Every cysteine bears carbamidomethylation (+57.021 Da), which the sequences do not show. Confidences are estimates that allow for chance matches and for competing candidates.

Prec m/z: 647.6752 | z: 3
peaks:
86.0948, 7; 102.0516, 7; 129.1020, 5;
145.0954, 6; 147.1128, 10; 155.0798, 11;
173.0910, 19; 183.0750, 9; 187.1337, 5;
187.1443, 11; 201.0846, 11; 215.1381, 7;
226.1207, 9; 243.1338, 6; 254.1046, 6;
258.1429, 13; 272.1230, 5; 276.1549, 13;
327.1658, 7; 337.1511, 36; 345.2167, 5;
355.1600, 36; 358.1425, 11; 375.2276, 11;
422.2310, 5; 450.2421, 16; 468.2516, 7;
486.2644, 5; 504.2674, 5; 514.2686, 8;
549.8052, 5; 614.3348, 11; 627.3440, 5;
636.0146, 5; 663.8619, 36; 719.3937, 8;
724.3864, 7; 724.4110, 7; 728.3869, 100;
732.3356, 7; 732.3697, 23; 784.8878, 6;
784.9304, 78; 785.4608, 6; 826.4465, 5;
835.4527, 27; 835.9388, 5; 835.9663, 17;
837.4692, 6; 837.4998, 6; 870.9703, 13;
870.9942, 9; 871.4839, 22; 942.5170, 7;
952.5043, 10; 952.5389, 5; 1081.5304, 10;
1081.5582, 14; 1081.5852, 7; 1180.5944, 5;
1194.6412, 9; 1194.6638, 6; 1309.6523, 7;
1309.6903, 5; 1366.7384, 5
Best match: EAATLEVERPLPMEVEK (prob. 0.99)
Elemental formula: C84H141N21O29S
Monoisotopic mass: 1939.9925 Da
Explained intensity: 62%
Bond coverage: 13 of 16
Protein: Hepatoma-derived growth factor (HDGF, P51858)
Protein positions: 181-197
Protein's organism: Homo sapiens
Precursor neutral mass: 1940.004 Da
Order not fixed by the main ion series: E1-A2, P10-L11, P12-M13
Identified fragments:
m/z 147.1128: y1
m/z 276.1549: y2
m/z 375.2276: y3
m/z 504.2674: y4
m/z 732.3697: y6
m/z 942.5170: y8
m/z 549.8052: y9++
m/z 614.3348: y10++
m/z 663.8619: y11++
m/z 728.3869: y12++
m/z 784.9304: y13++
m/z 835.4527: y14++
m/z 870.9703: y15++
m/z 201.0846: b2
m/z 272.1230: b3
m/z 486.2644: b5
m/z 719.3937: b13++
m/z 129.1020: y1-H2O
m/z 258.1429: y2-H2O
m/z 1081.5582: y9-NH3
m/z 1309.6903: y11-NH3
m/z 826.4465: y14-H2O++
m/z 183.0750: b2-H2O
m/z 355.1600: b4-H2O
m/z 468.2516: b5-H2O
m/z 173.0910: a2
m/z 243.1338: int. LE
m/z 514.2686: int. EVER
m/z 86.0948: immonium L/I

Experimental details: Sample origin: Homo sapiens. Conditions of this sample: strain: 414C2 induced pluripotent stem cell line; material: cells. The proteins were cleaved with trypsin. For these measurements the instrument was TripleTOF 5600.